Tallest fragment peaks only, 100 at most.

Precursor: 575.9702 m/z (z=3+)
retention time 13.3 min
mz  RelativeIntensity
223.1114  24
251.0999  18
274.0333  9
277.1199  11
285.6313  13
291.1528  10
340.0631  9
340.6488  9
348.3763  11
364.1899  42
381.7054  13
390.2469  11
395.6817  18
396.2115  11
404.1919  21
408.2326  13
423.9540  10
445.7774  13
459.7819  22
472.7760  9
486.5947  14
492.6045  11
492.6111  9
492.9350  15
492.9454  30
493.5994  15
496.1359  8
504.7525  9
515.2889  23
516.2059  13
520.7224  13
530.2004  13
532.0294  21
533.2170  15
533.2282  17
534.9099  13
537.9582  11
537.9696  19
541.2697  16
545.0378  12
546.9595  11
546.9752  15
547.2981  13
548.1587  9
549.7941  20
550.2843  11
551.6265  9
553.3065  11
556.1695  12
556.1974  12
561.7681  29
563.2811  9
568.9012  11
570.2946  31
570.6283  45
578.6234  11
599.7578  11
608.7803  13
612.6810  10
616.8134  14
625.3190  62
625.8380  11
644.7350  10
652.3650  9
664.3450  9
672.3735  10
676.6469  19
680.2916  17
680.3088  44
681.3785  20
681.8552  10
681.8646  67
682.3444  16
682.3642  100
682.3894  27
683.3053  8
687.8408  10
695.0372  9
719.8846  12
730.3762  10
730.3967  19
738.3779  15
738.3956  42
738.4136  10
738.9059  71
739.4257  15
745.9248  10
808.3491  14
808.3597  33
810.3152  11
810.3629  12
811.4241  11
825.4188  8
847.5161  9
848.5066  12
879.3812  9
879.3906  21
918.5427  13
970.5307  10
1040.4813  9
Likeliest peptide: SYLLKNKAQFEDRN (prob. 0.99)
Chemical formula: C76H120N22O24
Calculated monoisotopic mass: 1724.8846 Da
Precursor error: +2.4 ppm
Intensity explained: 32%
Protein match: Protein dpy-30 homolog (Dpy30, Q99LT0)
Species: Mus musculus
Neutral mass: 1724.889 Da
Residues whose order the peaks leave open: K5-K7, D12-N14
Marked peaks:
a_2 223.1114
b_2 251.0999
y_5 2+ 340.6488
b_3 364.1899
y_6-H2O 2+ 395.6817
y_3 404.1919
b_8 2+ 459.7819
y_12 3+ 492.6045
y_12 3+ isotope 492.9350
b_9-NH3 2+ 515.2889
y_4-NH3 516.2059
y_4 533.2282
y_13 3+ 546.9595
y_13 3+ isotope 547.2981
precursor-NH3 3+ 570.2946
precursor-NH3 3+ isotope 570.6283
y_10-NH3 2+ 616.8134
y_10 2+ 625.3190
y_5 680.2916
y_11 2+ 681.8552
y_12 2+ 738.3956
y_6 808.3597
y_13-NH3 2+ 811.4241
b_7 847.5161
y_7 879.3906
b_8 918.5427

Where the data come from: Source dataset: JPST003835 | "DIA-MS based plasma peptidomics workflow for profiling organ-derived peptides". The sample is from Mus musculus. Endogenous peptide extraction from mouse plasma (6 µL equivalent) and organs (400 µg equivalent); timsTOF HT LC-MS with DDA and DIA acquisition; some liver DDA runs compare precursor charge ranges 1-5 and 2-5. No protease digestion was performed before the peptides were measured. Run on timsTOF HT.